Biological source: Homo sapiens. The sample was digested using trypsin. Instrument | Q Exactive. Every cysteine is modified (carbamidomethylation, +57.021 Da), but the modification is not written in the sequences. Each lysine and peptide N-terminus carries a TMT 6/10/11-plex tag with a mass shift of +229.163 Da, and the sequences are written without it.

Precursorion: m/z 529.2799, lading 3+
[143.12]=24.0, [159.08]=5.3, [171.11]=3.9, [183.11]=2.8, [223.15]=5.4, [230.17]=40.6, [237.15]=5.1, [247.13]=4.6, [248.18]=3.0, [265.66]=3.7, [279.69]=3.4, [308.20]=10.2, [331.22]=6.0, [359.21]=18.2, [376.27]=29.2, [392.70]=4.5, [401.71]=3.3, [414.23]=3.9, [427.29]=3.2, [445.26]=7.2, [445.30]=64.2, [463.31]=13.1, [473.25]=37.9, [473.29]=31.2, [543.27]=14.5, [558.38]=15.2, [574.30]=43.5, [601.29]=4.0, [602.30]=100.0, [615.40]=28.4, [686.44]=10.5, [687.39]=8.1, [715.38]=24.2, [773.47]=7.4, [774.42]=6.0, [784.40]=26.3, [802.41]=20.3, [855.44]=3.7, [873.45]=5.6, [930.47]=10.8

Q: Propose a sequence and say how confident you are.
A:
  ENELSAGLS(ph)K	0.99

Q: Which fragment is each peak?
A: GL-CO internal at 143.12, SA internal at 159.08, GL internal at 171.11, y2-H3PO4++ at 223.15, intact tag at 230.17, y3-H3PO4++ at 279.69, y4-H3PO4++ at 308.20, a1 at 331.22, b1 at 359.21, y1 at 376.27, a2 at 445.26, y2-H3PO4 at 445.30, b2 at 473.25, y2 at 543.27, y3-H3PO4 at 558.38, a3 at 574.30, b3 at 602.30, y4-H3PO4 at 615.40, y5-H3PO4 at 686.44, a4 at 687.39, b4 at 715.38, y6-H3PO4 at 773.47, a5 at 774.42, b5 at 802.41, b6-H2O at 855.44, b6 at 873.45, b7 at 930.47

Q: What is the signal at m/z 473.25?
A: For m/z 473.25, the assignment is b2: the first 2 residues (EN), charge 1+.

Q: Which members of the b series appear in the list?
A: b1, b2, b3, b4, b5, b6 and b7.